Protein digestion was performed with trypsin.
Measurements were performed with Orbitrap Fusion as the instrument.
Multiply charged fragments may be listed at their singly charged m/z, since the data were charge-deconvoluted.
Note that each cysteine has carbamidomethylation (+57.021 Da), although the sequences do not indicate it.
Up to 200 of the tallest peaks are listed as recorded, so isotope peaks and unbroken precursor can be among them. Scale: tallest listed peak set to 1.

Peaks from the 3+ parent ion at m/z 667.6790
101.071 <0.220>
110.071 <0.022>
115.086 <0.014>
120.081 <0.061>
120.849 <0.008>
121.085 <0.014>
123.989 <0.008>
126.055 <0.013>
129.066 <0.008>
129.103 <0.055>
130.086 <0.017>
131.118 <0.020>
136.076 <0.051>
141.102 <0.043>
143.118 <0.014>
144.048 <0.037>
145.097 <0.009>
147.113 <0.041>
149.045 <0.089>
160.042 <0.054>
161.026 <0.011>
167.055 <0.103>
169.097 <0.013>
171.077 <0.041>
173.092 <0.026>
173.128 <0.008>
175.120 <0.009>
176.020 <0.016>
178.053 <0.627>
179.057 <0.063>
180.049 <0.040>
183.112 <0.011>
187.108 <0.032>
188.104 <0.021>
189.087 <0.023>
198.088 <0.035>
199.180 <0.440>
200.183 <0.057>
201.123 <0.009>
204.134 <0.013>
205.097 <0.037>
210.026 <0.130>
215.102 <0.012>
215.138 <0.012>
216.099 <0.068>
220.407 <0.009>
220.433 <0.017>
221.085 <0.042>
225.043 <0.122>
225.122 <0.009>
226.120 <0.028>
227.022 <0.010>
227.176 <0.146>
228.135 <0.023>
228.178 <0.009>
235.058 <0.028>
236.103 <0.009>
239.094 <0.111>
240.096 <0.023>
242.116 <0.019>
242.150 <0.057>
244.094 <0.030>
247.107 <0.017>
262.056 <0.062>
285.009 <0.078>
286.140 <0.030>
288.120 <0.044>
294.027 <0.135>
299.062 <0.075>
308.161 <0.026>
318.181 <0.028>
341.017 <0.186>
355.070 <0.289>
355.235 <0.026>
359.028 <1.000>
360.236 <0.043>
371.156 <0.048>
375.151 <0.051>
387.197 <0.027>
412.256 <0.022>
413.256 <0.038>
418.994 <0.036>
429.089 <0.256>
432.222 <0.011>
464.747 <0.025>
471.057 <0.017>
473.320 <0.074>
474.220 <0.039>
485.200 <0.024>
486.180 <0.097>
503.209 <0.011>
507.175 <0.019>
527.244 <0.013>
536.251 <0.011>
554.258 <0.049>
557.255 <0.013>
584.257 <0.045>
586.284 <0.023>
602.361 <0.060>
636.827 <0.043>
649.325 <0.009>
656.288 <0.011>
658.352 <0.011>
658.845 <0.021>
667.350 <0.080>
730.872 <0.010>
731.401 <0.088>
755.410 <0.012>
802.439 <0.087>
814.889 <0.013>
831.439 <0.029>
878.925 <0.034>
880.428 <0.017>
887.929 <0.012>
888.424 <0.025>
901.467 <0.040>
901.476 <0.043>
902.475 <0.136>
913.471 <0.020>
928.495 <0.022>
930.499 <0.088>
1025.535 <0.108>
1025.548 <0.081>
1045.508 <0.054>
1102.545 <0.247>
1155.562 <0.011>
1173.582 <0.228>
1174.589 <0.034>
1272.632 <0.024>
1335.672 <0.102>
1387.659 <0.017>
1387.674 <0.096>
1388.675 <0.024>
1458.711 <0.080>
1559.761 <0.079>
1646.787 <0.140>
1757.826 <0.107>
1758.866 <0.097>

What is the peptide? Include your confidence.
LLQSTADVAGDQAEEIRGK (99%)

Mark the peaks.
101.071 [Q immonium], 129.103 [y1-H2O], 130.086 [y1-NH3], 147.113 [y1], 187.108 [y2-NH3], 199.180 [a2], 200.183 [a2 M+1], 204.134 [y2], 227.176 [b2], 228.135 [int VAG], 228.178 [b2 M+1], 244.094 [int AGD], 286.140 [int ADV], 288.120 [int TAD], 355.235 [b3], 360.236 [y3], 375.151 [int STAD], 473.320 [y4], 602.361 [y5], 636.827 [y12^2], 731.401 [y6], 802.439 [y7], 814.889 [y16-H2O^2], 878.925 [y17-H2O^2], 887.929 [y17^2], 888.424 [y17^2 M+1], 913.471 [y8-NH3], 930.499 [y8], 1045.508 [y9], 1102.545 [y10], 1155.562 [y11-H2O], 1173.582 [y11], 1174.589 [y11 M+1], 1272.632 [y12], 1387.674 [y13], 1388.675 [y13 M+1], 1458.711 [y14], 1559.761 [y15], 1646.787 [y16], 1757.826 [y17-NH3]